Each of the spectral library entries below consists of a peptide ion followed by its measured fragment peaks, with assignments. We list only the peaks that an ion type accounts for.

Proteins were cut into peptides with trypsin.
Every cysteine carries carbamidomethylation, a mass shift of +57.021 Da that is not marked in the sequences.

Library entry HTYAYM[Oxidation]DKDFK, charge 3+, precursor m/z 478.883
110.072	999 "imm. H"
120.081	214 "imm. F"
129.102	846 "y1-H2O"
130.086	258 "y1-NH3"
136.076	665 "imm. Y"
147.113	497 "y1"
207.113	155 "int YA-CO"
211.119	45 "a2"
235.108	81 "int YA"
237.123	237 "int TY-CO"
239.114	279 "b2"
244.129	96 "int DK"
247.108	47 "int TY-H2O"
265.118	102 "int TY"
276.170	64 "y2-H2O"
294.181	555 "y2"
336.155	55 "int TYA"
359.155	68 "int DKD"
384.164	32 "b3-H2O"
402.175	72 "b3"
409.208	92 "y3"
455.203	122 "b4-H2O"
473.214	272 "b4"
506.191	34 "int M[Oxidation]DKD"
537.303	76 "y4"
562.230	71 "b9-H2O++"
608.284	59 "a5"
618.265	67 "b5-H2O"
636.274	94 "b5"
652.329	78 "y5"
735.368	102 "y6-CH4SO"
799.364	36 "y6"
898.428	51 "y7-CH4SO"
969.464	56 "y8-CH4SO"
Posterior probability: 99%

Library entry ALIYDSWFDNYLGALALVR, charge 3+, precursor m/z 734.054
120.081	125 "imm. F"
136.076	553 "imm. Y"
143.117	70 "int LG-CO"
157.134	110 "a2"
171.113	73 "int LG"
175.119	94 "y1"
185.128	287 "b2"
298.212	92 "b3"
377.145	92 "int FDN"
387.270	112 "y3"
458.307	336 "y4"
571.393	80 "y5"
642.427	69 "y6"
699.450	999 "y7"
812.533	409 "y8"
Posterior probability: 99%